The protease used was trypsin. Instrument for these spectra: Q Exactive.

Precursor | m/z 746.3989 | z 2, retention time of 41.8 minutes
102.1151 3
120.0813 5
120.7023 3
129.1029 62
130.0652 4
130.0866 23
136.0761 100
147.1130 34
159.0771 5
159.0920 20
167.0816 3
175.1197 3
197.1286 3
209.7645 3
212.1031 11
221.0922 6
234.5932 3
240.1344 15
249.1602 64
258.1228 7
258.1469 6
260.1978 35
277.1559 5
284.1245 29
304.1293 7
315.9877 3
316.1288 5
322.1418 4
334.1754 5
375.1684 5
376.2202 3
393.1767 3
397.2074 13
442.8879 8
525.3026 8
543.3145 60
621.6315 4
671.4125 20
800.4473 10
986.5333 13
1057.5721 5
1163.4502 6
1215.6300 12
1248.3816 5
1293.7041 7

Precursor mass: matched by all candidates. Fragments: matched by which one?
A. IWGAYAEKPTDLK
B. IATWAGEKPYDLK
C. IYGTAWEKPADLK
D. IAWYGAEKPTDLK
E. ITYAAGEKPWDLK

Candidate C: IYGTAWEKPADLK.

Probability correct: 0.99
Ion assignments: 129.1029 -> y1-H2O; 130.0866 -> y1-NH3; 136.0761 -> imm. Y; 147.1130 -> y1; 159.0771 -> int. GT; 159.0920 -> imm. W; 221.0922 -> int. YG; 240.1344 -> int. EK-H2O; 249.1602 -> a2; 258.1228 -> int. AW; 258.1469 -> int. EK; 260.1978 -> y2; 277.1559 -> b2; 284.1245 -> int. PAD; 304.1293 -> int. YGT-H2O; 316.1288 -> int. WE; 322.1418 -> int. YGT; 334.1754 -> b3; 393.1767 -> int. YGTA; 397.2074 -> int. PADL; 525.3026 -> y5-H2O; 543.3145 -> y5; 671.4125 -> y6; 800.4473 -> y7; 986.5333 -> y8; 1057.5721 -> y9; 1215.6300 -> y11